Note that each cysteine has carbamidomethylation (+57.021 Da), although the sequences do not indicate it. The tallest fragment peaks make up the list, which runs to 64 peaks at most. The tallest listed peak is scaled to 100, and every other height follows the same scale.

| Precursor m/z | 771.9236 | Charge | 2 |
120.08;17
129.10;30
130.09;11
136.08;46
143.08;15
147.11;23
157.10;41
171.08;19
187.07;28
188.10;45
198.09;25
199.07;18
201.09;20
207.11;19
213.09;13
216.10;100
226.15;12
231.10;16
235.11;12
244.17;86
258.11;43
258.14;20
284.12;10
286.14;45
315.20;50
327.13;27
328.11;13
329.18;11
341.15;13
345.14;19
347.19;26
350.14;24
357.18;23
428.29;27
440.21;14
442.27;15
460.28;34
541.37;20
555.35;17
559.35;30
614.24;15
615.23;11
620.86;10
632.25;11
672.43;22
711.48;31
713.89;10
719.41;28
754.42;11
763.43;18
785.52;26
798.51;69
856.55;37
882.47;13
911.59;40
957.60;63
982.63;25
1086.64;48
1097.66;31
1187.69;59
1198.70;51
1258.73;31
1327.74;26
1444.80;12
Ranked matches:
  NTETDALSGIILAPK (very strong, 99%)
Calculated mass: 1541.8301 Da | Precursor mass error: +1.7 ppm | Share of listed intensity explained: 51% | Backbone bonds with an ion: 12 of 14 | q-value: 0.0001 | Protein match: AAA+ ATPase domain-containing protein (PSYICH_LOCUS5136, A0A9P0CT69) | Protein positions: 315-329 | Observed mass: 1541.833 Da
Peak annotations:
- 129.10: y1-H2O
- 130.09: y1-NH3
- 147.11: y1
- 187.07: internal DA
- 188.10: a2
- 198.09: b2-H2O
- 199.07: b2-NH3
- 213.09: internal TE-H2O
- 216.10: b2
- 226.15: y2-H2O
- 231.10: internal TE
- 244.17: y2
- 258.14: internal LSG
- 315.20: y3
- 327.13: b3-H2O
- 328.11: b3-NH3
- 329.18: internal ALSG
- 345.14: b3
- 428.29: y4
- 541.37: y5
- 614.24: b6-H2O
- 615.23: b6-NH3
- 632.25: b6
- 711.48: y7
- 798.51: y8
- 911.59: y9
- 982.63: y10
- 1097.66: y11
- 1198.70: y12
- 1327.74: y13
Probably mixed in: VGEATETALIVLAEK (2+), giving b2 157.10, b3 286.14, y3 347.19, b4 357.18, y4 460.28, y5 559.35, y6 672.43, y7 785.52, y8 856.55, y9 957.60, y10 1086.64, y11 1187.69, y12 1258.73

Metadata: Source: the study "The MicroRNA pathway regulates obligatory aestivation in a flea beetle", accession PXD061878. Sample origin: Psylliodes chrysocephalus. Recorded for this sample: material: whole body, adult females (pool of 4). Digestion protease: trypsin. Peptides were fragmented with HCD and the spectra were recorded on Q Exactive.